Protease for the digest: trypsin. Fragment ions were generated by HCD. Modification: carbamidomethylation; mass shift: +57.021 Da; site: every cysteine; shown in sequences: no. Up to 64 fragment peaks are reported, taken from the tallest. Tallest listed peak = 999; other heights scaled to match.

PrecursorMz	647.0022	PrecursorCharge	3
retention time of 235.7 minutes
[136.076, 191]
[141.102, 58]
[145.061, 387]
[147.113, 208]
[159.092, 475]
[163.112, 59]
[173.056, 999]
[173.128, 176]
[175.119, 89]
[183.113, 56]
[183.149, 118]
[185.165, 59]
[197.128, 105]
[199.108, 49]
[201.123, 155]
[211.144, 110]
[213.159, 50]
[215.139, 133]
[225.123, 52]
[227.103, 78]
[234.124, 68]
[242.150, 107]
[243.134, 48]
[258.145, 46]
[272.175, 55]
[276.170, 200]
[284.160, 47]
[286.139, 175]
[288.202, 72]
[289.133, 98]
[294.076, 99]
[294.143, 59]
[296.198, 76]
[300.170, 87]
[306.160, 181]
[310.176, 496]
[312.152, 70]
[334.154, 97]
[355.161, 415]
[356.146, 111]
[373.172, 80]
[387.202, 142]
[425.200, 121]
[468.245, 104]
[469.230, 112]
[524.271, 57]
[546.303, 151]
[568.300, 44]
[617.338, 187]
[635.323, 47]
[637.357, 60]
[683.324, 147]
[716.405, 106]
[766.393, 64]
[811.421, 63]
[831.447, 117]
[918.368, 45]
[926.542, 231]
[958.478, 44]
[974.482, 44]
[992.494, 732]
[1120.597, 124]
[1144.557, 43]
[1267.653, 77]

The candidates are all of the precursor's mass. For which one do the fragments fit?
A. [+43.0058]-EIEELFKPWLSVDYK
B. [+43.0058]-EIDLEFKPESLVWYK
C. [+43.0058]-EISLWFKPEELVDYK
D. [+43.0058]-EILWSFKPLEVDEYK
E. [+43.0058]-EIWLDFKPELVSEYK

Option C.

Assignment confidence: confident
Fragment assignments: {"147.11": "y1", "310.18": "y2", "425.20": "y3", "524.27": "y4", "637.36": "y5", "766.39": "y6", "992.49": "y8", "1120.60": "y9", "1267.65": "y10", "173.06": "b1", "286.14": "b2", "373.17": "b3", "974.48": "y8-18", "355.16": "b3-18", "468.25": "b4-18", "145.06": "a1", "258.15": "a2", "173.13": "internal IS-28", "183.11": "internal IS-18", "185.17": "internal LV-28", "199.11": "internal PE-28", "201.12": "internal IS", "213.16": "internal LV", "215.14": "internal EL-28", "225.12": "internal EL-18", "227.10": "internal PE", "243.13": "internal EL", "272.18": "internal LW-28", "276.17": "internal FK", "300.17": "internal LW", "306.16": "internal WF-28", "334.15": "internal WF", "356.15": "internal PEE", "387.20": "internal SLW", "469.23": "internal PEEL", "568.30": "internal PEELV", "683.32": "internal PEELVD", "136.08": "imm(Y)", "159.09": "imm(W)"}